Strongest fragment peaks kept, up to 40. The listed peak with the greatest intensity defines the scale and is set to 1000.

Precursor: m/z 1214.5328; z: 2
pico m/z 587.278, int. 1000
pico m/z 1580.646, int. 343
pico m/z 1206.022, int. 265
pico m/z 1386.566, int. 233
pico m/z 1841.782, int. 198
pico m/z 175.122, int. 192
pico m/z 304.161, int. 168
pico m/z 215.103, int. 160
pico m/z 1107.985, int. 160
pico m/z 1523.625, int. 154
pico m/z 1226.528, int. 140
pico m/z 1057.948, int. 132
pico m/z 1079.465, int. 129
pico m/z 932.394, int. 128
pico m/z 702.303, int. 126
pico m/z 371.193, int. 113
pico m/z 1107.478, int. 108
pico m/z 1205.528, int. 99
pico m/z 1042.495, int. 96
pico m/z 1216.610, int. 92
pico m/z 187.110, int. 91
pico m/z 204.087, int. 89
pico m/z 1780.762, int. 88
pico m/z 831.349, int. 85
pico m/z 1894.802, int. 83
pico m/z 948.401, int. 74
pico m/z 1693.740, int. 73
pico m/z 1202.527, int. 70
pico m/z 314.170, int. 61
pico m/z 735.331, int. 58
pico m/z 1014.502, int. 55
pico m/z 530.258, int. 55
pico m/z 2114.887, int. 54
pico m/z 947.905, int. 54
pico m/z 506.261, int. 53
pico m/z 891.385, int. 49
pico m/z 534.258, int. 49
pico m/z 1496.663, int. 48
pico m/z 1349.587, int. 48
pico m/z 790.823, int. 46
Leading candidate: DVVGYNSLGHC[+57.0215]FFTEDGPEER - firm, 99%
Modified residues: carbamidomethylation on C11
Matched intensity: 96%
Bonds covered: 18 of 20
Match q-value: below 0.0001
Precursor neutral mass: 2427.051 Da
Order taken from the database: D1-V2, P18-E19
Fragment assignments: 175.12 [y1], 304.16 [y2], 530.26 [y4], 587.28 [y5], 702.30 [y6], 831.35 [y7], 932.39 [y8], 1079.47 [y9], 1226.53 [y10], 1386.57 [y11], 1523.63 [y12], 1580.65 [y13], 790.82 [y13++], 1693.74 [y14], 1780.76 [y15], 1894.80 [y16], 947.91 [y16++], 2114.89 [y18], 1057.95 [y18++], 1107.48 [y19++], 215.10 [b2], 314.17 [b3], 371.19 [b4], 534.26 [b5], 735.33 [b7], 1042.50 [b10], 1202.53 [b11], 1349.59 [b12], 1496.66 [b13], 1841.78 [b16], 187.11 [a2], 506.26 [a5], 1014.50 [a10], 1205.53 [p-H2O++], 1206.02 [p-NH3++], 948.40 [y16++ isotope], 1107.99 [y19++ isotope]

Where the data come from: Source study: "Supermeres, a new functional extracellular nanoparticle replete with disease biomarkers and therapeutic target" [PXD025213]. Sample species: Homo sapiens. Extracellular nanoparticles (small extracellular vesicles, non-vesicular fractions, exomeres and supermeres) were isolated from DiFi colorectal cancer cells by sequential ultracentrifugation and iodixanol gradients. Their proteomes were compared by LC-MS/MS to define the protein content of supermeres. Proteolytic enzyme: trypsin. Acquired on Q Exactive Plus with HCD.